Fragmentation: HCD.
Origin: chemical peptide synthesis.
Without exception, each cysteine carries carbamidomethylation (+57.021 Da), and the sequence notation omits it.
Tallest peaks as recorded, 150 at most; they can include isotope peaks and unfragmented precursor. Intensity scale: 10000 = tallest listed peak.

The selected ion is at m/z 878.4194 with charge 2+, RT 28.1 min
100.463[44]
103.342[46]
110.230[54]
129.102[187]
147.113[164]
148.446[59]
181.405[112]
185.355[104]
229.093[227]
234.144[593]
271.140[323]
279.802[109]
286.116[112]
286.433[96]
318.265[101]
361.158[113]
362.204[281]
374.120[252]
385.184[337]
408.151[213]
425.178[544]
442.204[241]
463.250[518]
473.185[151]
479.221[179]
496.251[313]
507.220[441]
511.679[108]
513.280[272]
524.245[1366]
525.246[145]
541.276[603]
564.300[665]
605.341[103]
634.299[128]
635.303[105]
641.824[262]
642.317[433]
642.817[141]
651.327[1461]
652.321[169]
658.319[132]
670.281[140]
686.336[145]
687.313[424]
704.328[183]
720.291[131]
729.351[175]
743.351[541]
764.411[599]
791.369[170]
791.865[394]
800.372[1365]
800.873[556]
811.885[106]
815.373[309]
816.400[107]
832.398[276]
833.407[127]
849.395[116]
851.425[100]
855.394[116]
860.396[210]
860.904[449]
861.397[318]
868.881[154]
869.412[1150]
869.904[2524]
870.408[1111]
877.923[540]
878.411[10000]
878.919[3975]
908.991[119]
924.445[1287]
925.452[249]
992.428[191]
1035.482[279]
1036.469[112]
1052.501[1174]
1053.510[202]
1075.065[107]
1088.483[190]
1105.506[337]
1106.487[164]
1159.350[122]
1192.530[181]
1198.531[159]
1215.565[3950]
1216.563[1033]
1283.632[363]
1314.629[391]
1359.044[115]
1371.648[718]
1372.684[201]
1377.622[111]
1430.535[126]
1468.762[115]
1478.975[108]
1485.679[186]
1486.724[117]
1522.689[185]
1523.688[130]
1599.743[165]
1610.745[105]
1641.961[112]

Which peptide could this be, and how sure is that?
GVNNGVYQCLSTTQSK, probability 0.99

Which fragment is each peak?
129.10 a2+, 147.11 y1+, 229.09 int. NN, 234.14 y2+, 271.14 b3+, 286.12 int. NNG, 362.20 y3+, 385.18 b4+, 425.18 b5-NH3+, 442.20 b5+, 463.25 y4+, 513.28 a6+, 524.25 b6-NH3+, 525.25 b6-NH3+ isotope, 541.28 b6+, 564.30 y5+, 634.30 y6-NH3+, 635.30 y6-NH3+ isotope, 651.33 y6+, 686.34 y12++, 687.31 b7-NH3+, 704.33 b7+, 743.35 y13++, 764.41 y7+, 791.37 y14-H2O++, 791.87 y14-NH3++, 800.37 y14++, 800.87 y14++ isotope, 815.37 b8-NH3+, 832.40 b8+, 833.41 b8+ isotope, 869.41 precursor-H2O++, 869.90 precursor-NH3++, 870.41 precursor-NH3++ isotope, 924.45 y8+, 925.45 y8+ isotope, 992.43 b9+, 1035.48 y9-NH3+, 1052.50 y9+, 1053.51 y9+ isotope, 1088.48 b10-NH3+, 1105.51 b10+, 1192.53 b11+, 1198.53 y10-NH3+, 1215.57 y10+, 1216.56 y10+ isotope, 1314.63 y11+, 1371.65 y12+, 1377.62 b13-NH3+, 1485.68 y13+, 1522.69 b14+, 1523.69 b14+ isotope, 1599.74 y14+

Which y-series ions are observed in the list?
y1, y2, y3, y4, y5, y6, y7, y8, y9, y10, y11, y12, y13 and y14.